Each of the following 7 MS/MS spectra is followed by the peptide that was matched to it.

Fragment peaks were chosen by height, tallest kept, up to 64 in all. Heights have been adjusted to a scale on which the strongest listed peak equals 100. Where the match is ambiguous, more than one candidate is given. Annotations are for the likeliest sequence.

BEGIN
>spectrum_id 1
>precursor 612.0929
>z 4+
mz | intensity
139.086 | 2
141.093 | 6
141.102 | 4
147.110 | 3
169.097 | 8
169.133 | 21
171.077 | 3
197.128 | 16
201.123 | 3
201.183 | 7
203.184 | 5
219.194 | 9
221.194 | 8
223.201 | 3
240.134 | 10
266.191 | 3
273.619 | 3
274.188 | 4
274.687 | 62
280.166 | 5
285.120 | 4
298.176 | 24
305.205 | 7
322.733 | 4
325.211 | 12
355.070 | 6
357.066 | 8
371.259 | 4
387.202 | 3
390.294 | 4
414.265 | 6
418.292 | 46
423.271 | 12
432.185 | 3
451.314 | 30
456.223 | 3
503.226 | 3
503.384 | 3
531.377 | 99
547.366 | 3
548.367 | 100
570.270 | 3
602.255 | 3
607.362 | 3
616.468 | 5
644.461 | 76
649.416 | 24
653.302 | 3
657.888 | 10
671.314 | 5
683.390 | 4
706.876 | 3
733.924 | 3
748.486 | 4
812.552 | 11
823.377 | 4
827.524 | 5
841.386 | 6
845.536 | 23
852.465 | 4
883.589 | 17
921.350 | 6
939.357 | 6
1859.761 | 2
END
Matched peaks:
| m/z | ion |
|---|---|
| 451.31 | y1 |
| 548.37 | y2 |
| 274.69 | y2^2 |
| 649.42 | y3 |
| 325.21 | y3^2 |
| 748.49 | y4 |
| 845.54 | y5 |
| 423.27 | y5^2 |
| 418.29 | b1 |
| 531.38 | b2 |
| 644.46 | b3 |
| 812.55 | b5 |
| 883.59 | b6 |
| 827.52 | y5-H2O |
| 414.27 | y5-H2O^2 |
| 852.47 | y14-H3PO4^2 |
| 390.29 | a1 |
| 503.38 | a2 |
| 616.47 | a3 |
| 141.10 | internal-PA-CO |
| 169.10 | internal-PA |
| 169.13 | internal-PV-CO |
| 197.13 | internal-PV |
| 201.12 | internal-VT |
| 240.13 | internal-PAA |
| 280.17 | internal-TPV-H2O |
| 298.18 | internal-TPV |
| 387.20 | internal-PAAF |
Interpretation: (itraq8)-IIIPAAFS(ph)NTSTPVTPK(itraq8) (0.90); (itraq8)-IIIPAAFSNT(ph)STPVTPK(itraq8) (0.05)
Same sequence; the site is what is uncertain.
Mods: an iTRAQ 8-plex tag on the N-terminus, phosphorylation on S8 and an iTRAQ 8-plex tag on K17
Formula: C95[13C]14H182N25[15N]2O33P
Calculated mass: 2444.3541 Da

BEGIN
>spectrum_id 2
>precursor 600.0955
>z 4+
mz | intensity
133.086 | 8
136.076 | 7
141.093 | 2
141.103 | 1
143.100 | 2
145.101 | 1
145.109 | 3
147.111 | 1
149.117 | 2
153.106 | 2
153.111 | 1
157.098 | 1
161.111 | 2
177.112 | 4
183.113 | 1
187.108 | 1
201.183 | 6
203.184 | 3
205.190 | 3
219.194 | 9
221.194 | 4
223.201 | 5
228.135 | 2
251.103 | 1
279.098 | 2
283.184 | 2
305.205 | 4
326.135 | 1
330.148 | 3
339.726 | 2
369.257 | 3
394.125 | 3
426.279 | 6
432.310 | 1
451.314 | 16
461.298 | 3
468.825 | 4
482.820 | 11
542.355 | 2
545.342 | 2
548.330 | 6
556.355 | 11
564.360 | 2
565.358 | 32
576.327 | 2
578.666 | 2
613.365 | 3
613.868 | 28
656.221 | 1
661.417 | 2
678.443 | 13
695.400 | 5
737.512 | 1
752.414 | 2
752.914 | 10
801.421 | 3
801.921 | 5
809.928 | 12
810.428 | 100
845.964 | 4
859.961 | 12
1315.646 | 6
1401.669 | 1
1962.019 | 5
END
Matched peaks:
| m/z | ion |
|---|---|
| 451.31 | y1 |
| 565.36 | y2 |
| 283.18 | y2^2 |
| 678.44 | y3 |
| 339.73 | y3^2 |
| 737.51 | b1 |
| 369.26 | b1^2 |
| 426.28 | b2^2 |
| 482.82 | b3^2 |
| 556.36 | b4^2 |
| 613.87 | b5^2 |
| 695.40 | b6^2 |
| 752.91 | b7^2 |
| 810.43 | b8^2 |
| 859.96 | b9^2 |
| 548.33 | y2-NH3 |
| 661.42 | y3-NH3 |
| 801.42 | b8-H2O^2 |
| 801.92 | b8-NH3^2 |
| 228.14 | internal-NL |
| 251.10 | internal-DY-CO |
| 279.10 | internal-DY |
| 394.13 | internal-DYD |
| 136.08 | Imm-Y |
Interpretation: (itraq8)-K(itraq8)NLFDYDDVLNK(itraq8) isolated at M+1 (0.99)
Mods: an iTRAQ 8-plex tag on the N-terminus, an iTRAQ 8-plex tag on K1 and an iTRAQ 8-plex tag on K12
Formula: C88[13C]21H174N25[15N]3O31
Calculated mass: 2395.3515 Da

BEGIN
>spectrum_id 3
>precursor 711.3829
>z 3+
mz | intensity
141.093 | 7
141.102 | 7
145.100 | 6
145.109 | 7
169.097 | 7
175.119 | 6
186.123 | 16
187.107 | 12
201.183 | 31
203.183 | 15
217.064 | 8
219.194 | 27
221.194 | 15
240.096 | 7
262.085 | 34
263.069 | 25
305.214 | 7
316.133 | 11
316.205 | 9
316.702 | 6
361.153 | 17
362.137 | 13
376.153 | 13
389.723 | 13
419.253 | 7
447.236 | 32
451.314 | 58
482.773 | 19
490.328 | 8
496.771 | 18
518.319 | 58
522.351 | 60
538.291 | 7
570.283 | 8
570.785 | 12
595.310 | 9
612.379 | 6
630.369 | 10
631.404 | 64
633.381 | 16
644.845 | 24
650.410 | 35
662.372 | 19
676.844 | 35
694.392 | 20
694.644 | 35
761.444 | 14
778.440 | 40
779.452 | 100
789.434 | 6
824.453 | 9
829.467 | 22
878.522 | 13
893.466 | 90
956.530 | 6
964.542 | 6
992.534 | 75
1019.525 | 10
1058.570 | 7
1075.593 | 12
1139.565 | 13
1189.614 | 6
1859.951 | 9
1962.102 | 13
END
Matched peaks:
| m/z | ion |
|---|---|
| 451.31 | y1 |
| 522.35 | y2 |
| 650.41 | y3 |
| 779.45 | y4 |
| 878.52 | y5 |
| 419.25 | b2 |
| 518.32 | b3 |
| 631.40 | b4 |
| 778.44 | b5 |
| 893.47 | b6 |
| 992.53 | b7 |
| 1139.57 | b8 |
| 633.38 | y3-NH3 |
| 761.44 | y4-H2O |
| 829.47 | b6-CH4SO |
| 490.33 | a3 |
| 964.54 | a7 |
| 263.07 | internal-M(ox)D |
| 362.14 | internal-M(ox)DV |
| 376.15 | internal-IM(ox)D |
| 305.21 | tag ion |
Interpretation: (itraq8)-GGVIM(ox)DVM(ox)N(deam)VEQAK(itraq8) (0.85); (itraq8)-GGVIM(ox)DVM(ox)NVEQAK(itraq8) isolated at M+1 (0.05)
The extra dalton could be deamidation or an isotope peak.
Mods: an iTRAQ 8-plex tag on the N-terminus, oxidation on M5, oxidation on M8, deamidation on N9 and an iTRAQ 8-plex tag on K14
Formula: C76[13C]14H154N22[15N]2O30S2
Calculated mass: 2131.1115 Da

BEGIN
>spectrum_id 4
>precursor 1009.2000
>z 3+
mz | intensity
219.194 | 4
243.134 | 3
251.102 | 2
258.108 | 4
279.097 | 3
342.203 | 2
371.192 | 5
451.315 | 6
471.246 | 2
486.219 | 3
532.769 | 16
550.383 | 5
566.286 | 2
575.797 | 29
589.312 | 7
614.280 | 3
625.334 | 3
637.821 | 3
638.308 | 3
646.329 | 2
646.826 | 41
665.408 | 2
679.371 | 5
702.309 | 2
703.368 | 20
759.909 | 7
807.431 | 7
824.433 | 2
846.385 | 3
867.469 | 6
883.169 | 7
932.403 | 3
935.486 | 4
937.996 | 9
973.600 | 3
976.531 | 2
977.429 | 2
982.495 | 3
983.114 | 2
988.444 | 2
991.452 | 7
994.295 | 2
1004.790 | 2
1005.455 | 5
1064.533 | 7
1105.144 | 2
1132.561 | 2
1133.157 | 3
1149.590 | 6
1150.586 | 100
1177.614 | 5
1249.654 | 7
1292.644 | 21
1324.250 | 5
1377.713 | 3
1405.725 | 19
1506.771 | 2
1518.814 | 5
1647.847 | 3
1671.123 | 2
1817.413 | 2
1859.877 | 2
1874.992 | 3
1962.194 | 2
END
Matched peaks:
| m/z | ion |
|---|---|
| 451.32 | y1 |
| 550.38 | y2 |
| 665.41 | y3 |
| 867.47 | y5 |
| 982.50 | y6 |
| 1150.59 | y8 |
| 575.80 | y8^2 |
| 1249.65 | y9 |
| 625.33 | y9^2 |
| 1377.71 | y10 |
| 1506.77 | y11 |
| 566.29 | b2 |
| 679.37 | b3 |
| 807.43 | b4 |
| 935.49 | b5 |
| 1064.53 | b6 |
| 1177.61 | b7 |
| 1292.64 | b8 |
| 1405.73 | b9 |
| 1518.81 | b10 |
| 1647.85 | b11 |
| 1874.99 | b13 |
| 243.13 | internal-EL |
| 258.11 | internal-QE |
| 342.20 | internal-LDI |
| 371.19 | internal-QEL |
| 471.25 | internal-ELDI |
| 486.22 | internal-QELD |
Interpretation: (itraq8)-NM(ox)IQQELDIIEQVPADSDDVK(itraq8) isolated at M+1 (0.99)
Mods: an iTRAQ 8-plex tag on the N-terminus, oxidation on M2 and an iTRAQ 8-plex tag on K21
Formula: C115[13C]14H214N32[15N]2O46S
Calculated mass: 3023.5583 Da

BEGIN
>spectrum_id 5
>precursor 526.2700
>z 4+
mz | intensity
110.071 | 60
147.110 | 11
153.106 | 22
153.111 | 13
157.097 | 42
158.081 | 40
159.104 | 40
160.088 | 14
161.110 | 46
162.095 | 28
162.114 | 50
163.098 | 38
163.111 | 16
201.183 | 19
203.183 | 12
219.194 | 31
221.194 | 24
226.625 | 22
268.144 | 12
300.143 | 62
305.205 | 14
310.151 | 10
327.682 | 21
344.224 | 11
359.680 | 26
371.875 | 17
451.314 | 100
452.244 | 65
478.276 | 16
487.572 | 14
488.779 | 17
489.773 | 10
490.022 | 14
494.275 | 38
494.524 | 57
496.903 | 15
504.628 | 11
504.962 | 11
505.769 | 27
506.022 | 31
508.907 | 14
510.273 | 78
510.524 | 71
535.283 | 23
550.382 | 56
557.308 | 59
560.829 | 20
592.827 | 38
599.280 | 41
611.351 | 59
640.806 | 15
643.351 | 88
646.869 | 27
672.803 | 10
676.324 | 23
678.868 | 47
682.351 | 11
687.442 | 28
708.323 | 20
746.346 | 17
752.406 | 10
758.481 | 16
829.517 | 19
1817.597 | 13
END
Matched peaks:
| m/z | ion |
|---|---|
| 451.31 | y1 |
| 550.38 | y2 |
| 687.44 | y3 |
| 344.22 | y3^2 |
| 758.48 | y4 |
| 829.52 | y5 |
| 488.78 | y6^2 |
| 557.31 | y7^2 |
| 371.88 | y7^3 |
| 592.83 | y8^2 |
| 643.35 | y9^2 |
| 678.87 | y10^2 |
| 752.41 | y11^2 |
| 452.24 | b1 |
| 599.28 | b2 |
| 746.35 | b3 |
| 672.80 | b9^2 |
| 708.32 | b10^2 |
| 560.83 | y8-CH4SO^2 |
| 611.35 | y9-CH4SO^2 |
| 646.87 | y10-CH4SO^2 |
| 535.28 | b2-CH4SO |
| 682.35 | b3-CH4SO |
| 510.27 | precursor-CH4SO^4 |
| 310.15 | internal-TAH |
| 110.07 | Imm-H |
| 510.52 | precursor-CH4SO^4 isotope |
Interpretation: (itraq8)-M(ox)M(ox)FATAHM(ox)AAHVK(itraq8) (0.99)
Mods: an iTRAQ 8-plex tag on the N-terminus, oxidation on M1, oxidation on M2, oxidation on M8 and an iTRAQ 8-plex tag on K13
Formula: C77[13C]14H148N24[15N]2O24S3
Calculated mass: 2101.0732 Da

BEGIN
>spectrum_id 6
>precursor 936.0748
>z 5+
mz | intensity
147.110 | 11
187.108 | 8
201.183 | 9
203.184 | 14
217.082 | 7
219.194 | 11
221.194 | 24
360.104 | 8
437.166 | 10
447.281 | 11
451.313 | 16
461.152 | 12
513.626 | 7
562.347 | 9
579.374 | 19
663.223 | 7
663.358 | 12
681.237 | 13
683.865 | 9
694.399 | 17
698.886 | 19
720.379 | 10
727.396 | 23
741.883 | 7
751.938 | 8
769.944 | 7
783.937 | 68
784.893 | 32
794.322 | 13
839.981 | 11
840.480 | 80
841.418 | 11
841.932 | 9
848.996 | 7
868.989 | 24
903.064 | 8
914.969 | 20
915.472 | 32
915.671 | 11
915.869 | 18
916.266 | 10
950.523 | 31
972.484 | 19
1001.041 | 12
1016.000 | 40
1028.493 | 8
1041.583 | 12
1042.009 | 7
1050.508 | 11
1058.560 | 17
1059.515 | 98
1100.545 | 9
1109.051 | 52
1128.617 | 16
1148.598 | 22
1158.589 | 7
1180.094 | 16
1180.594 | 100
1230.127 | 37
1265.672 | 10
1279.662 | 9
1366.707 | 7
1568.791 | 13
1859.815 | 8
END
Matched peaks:
| m/z | ion |
|---|---|
| 451.31 | y1 |
| 579.37 | y2 |
| 694.40 | y3 |
| 1041.58 | y6 |
| 1128.62 | y7 |
| 1265.67 | y8 |
| 683.87 | y9^2 |
| 1568.79 | y11 |
| 784.89 | y11^2 |
| 914.97 | y13^2 |
| 972.48 | y14^2 |
| 1016.00 | y15^2 |
| 1059.52 | y16^2 |
| 1109.05 | y17^2 |
| 1158.59 | y18^2 |
| 447.28 | b2 |
| 663.36 | b4 |
| 720.38 | b5 |
| 698.89 | b8^2 |
| 727.40 | b9^2 |
| 783.94 | b10^2 |
| 840.48 | b11^2 |
| 868.99 | b12^2 |
| 950.52 | b13^2 |
| 1001.04 | b14^2 |
| 1058.56 | b15^2 |
| 1180.59 | b17^2 |
| 1230.13 | b18^2 |
| 1279.66 | b19^2 |
| 562.35 | y2-NH3 |
| 1050.51 | y16-H2O^2 |
| 187.11 | internal-VS |
| 217.08 | internal-SE |
| 360.10 | internal-DED |
| 437.17 | internal-GYTD |
| 461.15 | internal-TDED |
| 915.47 | y13^2 isotope |
Interpretation: (itraq8)-AASEGPM(ox)K(itraq8)GILGYTDEDVVSSDFISDTHSSIFDQK(itraq8) isolated at M+1 (0.85); (itraq8)-AASEGP(ox)MK(itraq8)GILGYTDEDVVSSDFISDTHSSIFDQK(itraq8) isolated at M+1 (0.10)
Same sequence; the site is what is uncertain.
Mods: an iTRAQ 8-plex tag on the N-terminus, oxidation on M7, an iTRAQ 8-plex tag on K8 and an iTRAQ 8-plex tag on K35
Formula: C183[13C]21H320N49[15N]3O70S
Calculated mass: 4674.3415 Da

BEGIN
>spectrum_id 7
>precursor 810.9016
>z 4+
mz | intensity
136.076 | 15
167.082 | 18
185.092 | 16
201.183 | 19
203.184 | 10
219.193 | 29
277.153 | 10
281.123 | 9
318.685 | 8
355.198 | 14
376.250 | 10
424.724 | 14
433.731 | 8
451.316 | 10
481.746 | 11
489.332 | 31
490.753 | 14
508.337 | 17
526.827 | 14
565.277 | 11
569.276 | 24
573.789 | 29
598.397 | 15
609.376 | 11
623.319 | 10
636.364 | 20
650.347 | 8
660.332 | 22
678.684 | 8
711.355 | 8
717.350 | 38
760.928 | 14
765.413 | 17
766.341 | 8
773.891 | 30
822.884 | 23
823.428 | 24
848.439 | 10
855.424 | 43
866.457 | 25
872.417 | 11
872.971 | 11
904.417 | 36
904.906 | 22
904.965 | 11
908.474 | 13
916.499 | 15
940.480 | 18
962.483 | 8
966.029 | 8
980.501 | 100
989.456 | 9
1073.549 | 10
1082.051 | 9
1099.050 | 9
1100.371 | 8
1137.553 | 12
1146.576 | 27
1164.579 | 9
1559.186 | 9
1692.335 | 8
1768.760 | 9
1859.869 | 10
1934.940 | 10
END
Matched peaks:
| m/z | ion |
|---|---|
| 451.32 | y1 |
| 508.34 | y2 |
| 609.38 | y3 |
| 1137.55 | y7 |
| 569.28 | y7^2 |
| 766.34 | y10^2 |
| 822.88 | y11^2 |
| 904.42 | y12^2 |
| 989.46 | y14^2 |
| 376.25 | b1 |
| 489.33 | b2 |
| 636.36 | b3 |
| 765.41 | b4 |
| 866.46 | b5 |
| 980.50 | b6 |
| 1164.58 | b8 |
| 1073.55 | y7-CH4SO |
| 660.33 | y9-H3PO4^2 |
| 717.35 | y10-H3PO4^2 |
| 773.89 | y11-H3PO4^2 |
| 855.42 | y12-H3PO4^2 |
| 872.42 | y12-CH4SO^2 |
| 904.97 | y13-H3PO4^2 |
| 940.48 | y14-H3PO4^2 |
| 1082.05 | y17-H3PO4^2 |
| 848.44 | b5-H2O |
| 916.50 | b6-CH4SO |
| 962.48 | b6-H2O |
| 1146.58 | b8-H2O |
| 167.08 | internal-PS-H2O |
| 185.09 | internal-PS |
| 277.15 | internal-YL |
| 355.20 | internal-PSVA |
| 136.08 | Imm-Y |
| 904.91 | y12^2 isotope |
Interpretation: (itraq8)-ALM(ox)ETNPSVAVYLNS(ph)IHDM(ox)ETGK(itraq8) (0.99)
Mods: an iTRAQ 8-plex tag on the N-terminus, oxidation on M3, phosphorylation on S15, oxidation on M19 and an iTRAQ 8-plex tag on K23
Formula: C122[13C]14H223N34[15N]2O48PS2
Calculated mass: 3239.5705 Da

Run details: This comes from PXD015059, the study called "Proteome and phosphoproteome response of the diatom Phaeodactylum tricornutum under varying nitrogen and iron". The sample originates from Phaeodactylum tricornutum. Mass spectrometer: LTQ Orbitrap Velos.